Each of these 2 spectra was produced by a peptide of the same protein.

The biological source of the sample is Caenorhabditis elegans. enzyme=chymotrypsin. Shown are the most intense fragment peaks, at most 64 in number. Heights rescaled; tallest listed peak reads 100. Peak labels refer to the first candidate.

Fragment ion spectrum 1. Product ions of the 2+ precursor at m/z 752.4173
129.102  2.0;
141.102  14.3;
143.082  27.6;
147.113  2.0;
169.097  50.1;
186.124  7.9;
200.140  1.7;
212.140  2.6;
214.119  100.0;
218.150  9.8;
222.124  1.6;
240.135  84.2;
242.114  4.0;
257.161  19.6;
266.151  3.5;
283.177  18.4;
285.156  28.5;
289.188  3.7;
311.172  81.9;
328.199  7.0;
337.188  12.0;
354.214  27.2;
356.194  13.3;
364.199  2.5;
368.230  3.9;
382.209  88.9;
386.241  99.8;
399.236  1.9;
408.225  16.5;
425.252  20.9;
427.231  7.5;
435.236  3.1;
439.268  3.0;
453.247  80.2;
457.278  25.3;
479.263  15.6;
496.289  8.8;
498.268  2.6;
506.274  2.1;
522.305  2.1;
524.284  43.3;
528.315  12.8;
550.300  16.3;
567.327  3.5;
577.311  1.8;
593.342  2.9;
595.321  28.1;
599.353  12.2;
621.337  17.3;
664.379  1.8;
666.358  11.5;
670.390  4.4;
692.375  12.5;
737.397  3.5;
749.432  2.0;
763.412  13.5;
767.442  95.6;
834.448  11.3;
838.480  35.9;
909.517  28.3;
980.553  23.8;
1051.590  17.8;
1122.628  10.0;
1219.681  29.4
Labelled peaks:
m/z 147.113: y1
m/z 218.150: y2
m/z 289.188: y3
m/z 386.241: y4
m/z 457.278: y5
m/z 528.315: y6
m/z 599.353: y7
m/z 670.390: y8
m/z 767.442: y9
m/z 838.480: y10
m/z 909.517: y11
m/z 980.553: y12
m/z 1051.590: y13
m/z 1122.628: y14
m/z 1219.681: y15
m/z 143.082: b2
m/z 214.119: b3
m/z 285.156: b4
m/z 382.209: b5
m/z 453.247: b6
m/z 524.284: b7
m/z 595.321: b8
m/z 666.358: b9
m/z 737.397: b10
m/z 834.448: b11
m/z 129.102: y1-18
m/z 200.140: y2-18
m/z 368.230: y4-18
m/z 364.199: b5-18
m/z 435.236: b6-18
m/z 506.274: b7-18
m/z 577.311: b8-18
m/z 186.124: a3
m/z 257.161: a4
m/z 354.214: a5
m/z 425.252: a6
m/z 496.289: a7
m/z 567.327: a8
m/z 141.102: int AP-28
m/z 169.097: int AP
m/z 240.135: int AAP
m/z 311.172: int AAAP
m/z 479.263: int PAAAAP
Rank 1: AAAAPAAAAAPAAAAPAAK
How sure: confident
Close rivals: none

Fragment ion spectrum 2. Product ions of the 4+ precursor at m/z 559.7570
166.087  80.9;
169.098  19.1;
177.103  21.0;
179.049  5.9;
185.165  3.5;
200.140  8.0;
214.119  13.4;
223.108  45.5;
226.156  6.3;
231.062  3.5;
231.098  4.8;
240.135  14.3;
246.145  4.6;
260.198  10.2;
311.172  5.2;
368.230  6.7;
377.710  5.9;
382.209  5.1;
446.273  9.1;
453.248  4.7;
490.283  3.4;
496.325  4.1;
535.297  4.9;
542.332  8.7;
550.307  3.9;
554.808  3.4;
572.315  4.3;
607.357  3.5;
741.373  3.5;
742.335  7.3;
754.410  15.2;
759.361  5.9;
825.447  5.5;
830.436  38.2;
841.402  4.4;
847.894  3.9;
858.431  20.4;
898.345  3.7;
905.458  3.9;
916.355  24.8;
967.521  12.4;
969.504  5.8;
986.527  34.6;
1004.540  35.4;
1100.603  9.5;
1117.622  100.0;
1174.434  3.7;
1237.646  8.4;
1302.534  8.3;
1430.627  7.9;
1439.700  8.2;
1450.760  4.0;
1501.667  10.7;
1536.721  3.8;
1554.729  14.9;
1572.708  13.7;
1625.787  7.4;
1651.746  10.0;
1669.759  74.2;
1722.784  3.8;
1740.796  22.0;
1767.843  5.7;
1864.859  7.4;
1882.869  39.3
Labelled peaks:
m/z 166.087: y1
m/z 223.108: y2
m/z 214.119: b3
m/z 311.172: b4
m/z 382.209: b5
m/z 453.248: b6
m/z 967.521: b10
m/z 1450.760: b14
m/z 1767.843: b17
m/z 1882.869: b18
m/z 1864.859: b18-18
m/z 240.135: int AAP
m/z 368.230: int PAAK
m/z 496.325: int PAAKK
Rank 1: AAAPAAKKEEPKEESDDDMGF
How sure: confident
Close rivals: none

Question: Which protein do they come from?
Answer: Large ribosomal subunit protein uL10 (rplp-0, Q93572).

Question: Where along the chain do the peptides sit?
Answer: AAAAPAAAAAPAAAAPAAK (276-294), AAAPAAKKEEPKEESDDDMGF (288-308).

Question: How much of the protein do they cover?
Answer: 11%, that is 33 of 312 residues.